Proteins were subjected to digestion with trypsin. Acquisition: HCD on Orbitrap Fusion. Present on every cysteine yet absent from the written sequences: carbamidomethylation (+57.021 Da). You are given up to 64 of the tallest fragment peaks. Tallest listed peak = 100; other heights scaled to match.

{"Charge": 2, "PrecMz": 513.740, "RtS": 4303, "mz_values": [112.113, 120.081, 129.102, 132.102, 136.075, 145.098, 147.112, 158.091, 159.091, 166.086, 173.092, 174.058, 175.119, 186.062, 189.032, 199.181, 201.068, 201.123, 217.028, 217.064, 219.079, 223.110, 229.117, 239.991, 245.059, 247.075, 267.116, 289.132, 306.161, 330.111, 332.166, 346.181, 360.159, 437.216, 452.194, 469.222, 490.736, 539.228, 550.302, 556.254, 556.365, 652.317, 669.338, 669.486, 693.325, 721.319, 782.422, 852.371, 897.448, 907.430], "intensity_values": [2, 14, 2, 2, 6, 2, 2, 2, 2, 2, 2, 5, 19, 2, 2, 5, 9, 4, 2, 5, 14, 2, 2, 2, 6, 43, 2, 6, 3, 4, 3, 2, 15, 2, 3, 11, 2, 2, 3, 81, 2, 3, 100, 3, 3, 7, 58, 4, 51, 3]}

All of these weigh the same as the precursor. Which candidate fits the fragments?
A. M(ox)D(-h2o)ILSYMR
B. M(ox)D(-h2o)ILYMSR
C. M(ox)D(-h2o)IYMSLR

Answer A: M(ox)D(-h2o)ILSYMR. Ion matches (b and y): 8 for A, 6 for B and 5 for C.

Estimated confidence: probable
Peak assignments: 136.075 Imm-Y, 158.091 y1-17, 175.119 y1, 201.123 internal LS, 217.064 a2, 245.059 b2, 289.132 y2-17, 306.161 y2, 452.194 y3-17, 469.222 y3, 539.228 y4-17, 556.254 y4, 652.317 y5-17, 669.338 y5, 693.325 a6, 721.319 b6, 782.422 y6